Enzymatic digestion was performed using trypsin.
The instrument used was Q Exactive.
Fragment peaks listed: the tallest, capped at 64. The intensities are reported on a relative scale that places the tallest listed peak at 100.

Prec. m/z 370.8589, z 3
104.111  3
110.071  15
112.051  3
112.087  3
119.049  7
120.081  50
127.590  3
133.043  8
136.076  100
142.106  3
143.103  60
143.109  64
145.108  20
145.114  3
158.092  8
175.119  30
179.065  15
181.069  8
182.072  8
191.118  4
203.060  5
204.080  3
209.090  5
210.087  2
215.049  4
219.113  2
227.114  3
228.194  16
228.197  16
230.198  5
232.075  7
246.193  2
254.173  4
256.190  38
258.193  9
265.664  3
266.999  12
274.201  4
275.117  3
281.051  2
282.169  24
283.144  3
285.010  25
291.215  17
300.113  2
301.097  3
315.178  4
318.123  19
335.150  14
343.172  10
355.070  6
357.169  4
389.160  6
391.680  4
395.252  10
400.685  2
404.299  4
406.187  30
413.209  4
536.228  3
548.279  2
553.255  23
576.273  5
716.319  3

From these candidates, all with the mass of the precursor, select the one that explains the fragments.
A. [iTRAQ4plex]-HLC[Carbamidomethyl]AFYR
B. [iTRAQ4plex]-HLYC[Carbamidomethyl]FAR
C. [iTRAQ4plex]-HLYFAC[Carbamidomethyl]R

C ([iTRAQ4plex]-HLYFAC[Carbamidomethyl]R).

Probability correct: 99%
Fragment annotation:
mz,ion
110.071,imm H
112.087,imm R-NH3
120.081,imm F
133.043,imm C(cam)
136.076,imm Y
145.108,cleaved tag
158.092,y1-NH3+
175.119,y1+
191.118,internal FA-CO
204.080,internal AC[Carbamidomethyl]-CO
219.113,internal FA
232.075,internal AC[Carbamidomethyl]
254.173,a1+
282.169,b1+
318.123,y2-NH3+
335.150,y2+
389.160,y3-NH3+
395.252,b2+
406.187,y3+
536.228,y4-NH3+
553.255,y4+
716.319,y5+